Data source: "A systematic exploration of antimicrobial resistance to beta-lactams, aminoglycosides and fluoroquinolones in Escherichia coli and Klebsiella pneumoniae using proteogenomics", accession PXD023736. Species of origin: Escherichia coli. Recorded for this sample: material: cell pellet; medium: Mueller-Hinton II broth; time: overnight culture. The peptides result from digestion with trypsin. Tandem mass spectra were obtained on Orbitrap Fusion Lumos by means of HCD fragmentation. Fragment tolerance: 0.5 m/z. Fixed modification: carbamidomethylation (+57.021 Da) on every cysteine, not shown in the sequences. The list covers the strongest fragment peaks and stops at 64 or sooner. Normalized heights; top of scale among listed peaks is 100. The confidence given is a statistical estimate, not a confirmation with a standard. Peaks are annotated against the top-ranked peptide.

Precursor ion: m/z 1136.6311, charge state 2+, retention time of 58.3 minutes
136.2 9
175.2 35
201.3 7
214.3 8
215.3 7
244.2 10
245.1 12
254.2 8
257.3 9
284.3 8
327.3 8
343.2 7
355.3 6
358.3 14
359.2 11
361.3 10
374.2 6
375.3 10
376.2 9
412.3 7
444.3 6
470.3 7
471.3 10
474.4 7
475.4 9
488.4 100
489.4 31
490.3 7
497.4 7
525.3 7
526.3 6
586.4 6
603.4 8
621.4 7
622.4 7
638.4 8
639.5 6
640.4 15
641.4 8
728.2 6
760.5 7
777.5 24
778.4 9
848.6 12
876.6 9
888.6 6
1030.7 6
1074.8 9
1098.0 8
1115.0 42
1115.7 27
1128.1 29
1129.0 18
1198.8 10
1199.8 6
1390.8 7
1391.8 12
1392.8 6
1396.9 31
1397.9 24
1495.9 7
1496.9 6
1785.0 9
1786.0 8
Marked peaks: 175.2 y1 | 375.3 y3 | 488.4 y4 | 603.4 y5 | 888.6 y8 | 1198.8 y11 | 1396.9 y13 | 1495.9 y14 | 215.3 b2 | 474.4 b5 | 621.4 b6 | 777.5 b7 | 876.6 b8 | 1074.8 b10 | 1785.0 b17 | 257.3 y2-NH3 | 358.3 y3-NH3 | 470.3 y4-H2O | 471.3 y4-NH3 | 254.2 b3-H2O | 760.5 b7-NH3 | 244.2 a3 | 848.6 a8 | 489.4 y4 M+1 | 778.4 b7 M+1 | 1199.8 y11 M+1 | 1397.9 y13 M+1 | 1496.9 y14 M+1 | 1786.0 b17 M+1
Peptide: LTGMAFRVPTPNVSVVDLTVR
Chance of being right: 99%
Calculated monoisotopic mass: 2271.2409 Da
Precursor mass error: +3.0 ppm
Taxon: Escherichia coli
Measured neutral mass: 2271.248 Da